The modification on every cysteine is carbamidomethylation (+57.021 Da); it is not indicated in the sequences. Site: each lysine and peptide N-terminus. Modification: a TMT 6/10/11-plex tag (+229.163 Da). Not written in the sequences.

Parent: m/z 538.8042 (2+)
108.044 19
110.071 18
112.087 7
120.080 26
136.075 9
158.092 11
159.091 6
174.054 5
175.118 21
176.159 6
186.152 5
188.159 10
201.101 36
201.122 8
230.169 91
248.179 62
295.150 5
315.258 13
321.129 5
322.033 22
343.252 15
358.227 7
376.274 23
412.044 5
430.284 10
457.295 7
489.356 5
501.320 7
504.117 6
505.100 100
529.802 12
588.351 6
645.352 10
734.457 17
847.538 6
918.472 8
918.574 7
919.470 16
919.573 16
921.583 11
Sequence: WTQLSGR
How sure: tentative
Neutral mass: 1075.594 Da
Peaks accounted for:
112.087 → imm R-NH3
158.092 → y(1)-NH3
159.091 → imm W
175.118 → y(1)
230.169 → intact tag
529.802 → p-H2O^2
645.352 → b(3)

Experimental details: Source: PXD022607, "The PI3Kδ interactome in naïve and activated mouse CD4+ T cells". Sample source (organism): Mus musculus. Experimental condition: material: CD4+ T cell blasts; extract: streptavidin affinity purification; mixed: p110δ-AviTag vs control pull-down, unstimulated vs TCR-stimulated. Cleavage enzyme: trypsin. MS2 spectra: HCD, acquired on Q Exactive Plus.